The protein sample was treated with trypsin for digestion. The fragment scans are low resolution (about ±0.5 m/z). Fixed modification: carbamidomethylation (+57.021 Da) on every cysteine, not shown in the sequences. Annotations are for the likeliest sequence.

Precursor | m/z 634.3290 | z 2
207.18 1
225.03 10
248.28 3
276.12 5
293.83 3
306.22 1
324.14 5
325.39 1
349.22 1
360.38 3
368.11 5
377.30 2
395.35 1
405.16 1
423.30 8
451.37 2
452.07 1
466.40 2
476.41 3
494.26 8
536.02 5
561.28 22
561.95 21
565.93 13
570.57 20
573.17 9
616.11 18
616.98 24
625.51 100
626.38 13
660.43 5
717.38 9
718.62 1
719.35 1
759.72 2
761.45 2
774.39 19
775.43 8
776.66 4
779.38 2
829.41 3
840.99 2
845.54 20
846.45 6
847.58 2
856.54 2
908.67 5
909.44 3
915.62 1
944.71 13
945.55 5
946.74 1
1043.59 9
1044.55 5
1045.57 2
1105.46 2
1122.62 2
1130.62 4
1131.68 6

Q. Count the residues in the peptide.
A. 14 residues.

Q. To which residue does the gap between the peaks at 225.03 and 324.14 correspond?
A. Gap: 99.11 | Match: valine (V) | Residue mass: 99.07

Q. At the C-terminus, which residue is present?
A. Lysine, K.

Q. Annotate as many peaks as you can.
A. {"y3": 360.38, "y7": 660.43, "y8": 717.38, "y9": 774.39, "y10": 845.54, "y11": 944.71, "y12": 1043.59, "y13": 1130.62, "y13²⁺": 565.93, "b2": 225.03, "b3": 324.14, "b4": 423.30, "b5": 494.26, "b10": 779.38, "b13²⁺": 561.28, "b3-H2O": 306.22, "b5-H2O": 476.41, "b10-H2O": 761.45, "precursor-H2O²⁺": 625.51, "y9+i": 775.43, "y10+i": 846.45, "y11+i": 945.55, "y12+i": 1044.55}

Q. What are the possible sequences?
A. HSVVAGGGGGEGRK
Probability correct: 99%

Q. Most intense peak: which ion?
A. The ion precursor-H2O²⁺ gives the peak at m/z 625.51; it corresponds to the whole peptide after loss of water.

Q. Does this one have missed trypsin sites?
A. 1 in total, after R13.